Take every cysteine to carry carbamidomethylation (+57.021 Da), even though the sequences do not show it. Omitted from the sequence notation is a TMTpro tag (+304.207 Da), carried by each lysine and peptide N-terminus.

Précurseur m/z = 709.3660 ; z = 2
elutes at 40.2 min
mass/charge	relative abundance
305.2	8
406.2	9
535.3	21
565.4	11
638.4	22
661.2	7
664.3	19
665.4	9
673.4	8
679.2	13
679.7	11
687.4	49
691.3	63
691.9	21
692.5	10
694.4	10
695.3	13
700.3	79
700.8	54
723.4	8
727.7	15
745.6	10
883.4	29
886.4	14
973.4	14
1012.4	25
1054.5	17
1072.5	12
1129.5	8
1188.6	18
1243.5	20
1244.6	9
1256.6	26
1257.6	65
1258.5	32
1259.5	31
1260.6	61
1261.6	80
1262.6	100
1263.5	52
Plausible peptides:
* TESTYSVGNR (99%)
PTMs: only the fixed ones
Bonds covered: 8 of 9
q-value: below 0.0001
From protein: Protein PhoH2 (KY5_5154, A0A291QEY8)
Location: 7-16
Species: Streptomyces formicae
Measured neutral mass: 1416.717 Da
Ions assigned: 406.2 (b1); 535.3 (b2); 695.3 (y6); 700.3 (precursor-H2O++); 723.4 (b4); 883.4 (y8); 886.4 (b5); 973.4 (b6); 1012.4 (y9); 1054.5 (b7-H2O); 1072.5 (b7); 1129.5 (b8); 1243.5 (b9); 1244.6 (b9 isotope)

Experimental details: This one is from Streptomyces formicae. Sample conditions: material: whole-cell biomass; medium: SFM agar; time: 5 days growth. The protease here was trypsin. The instrument was Orbitrap Eclipse, and the fragmentation method was CID. Low-resolution MS/MS; allow 0.5 m/z on fragment masses.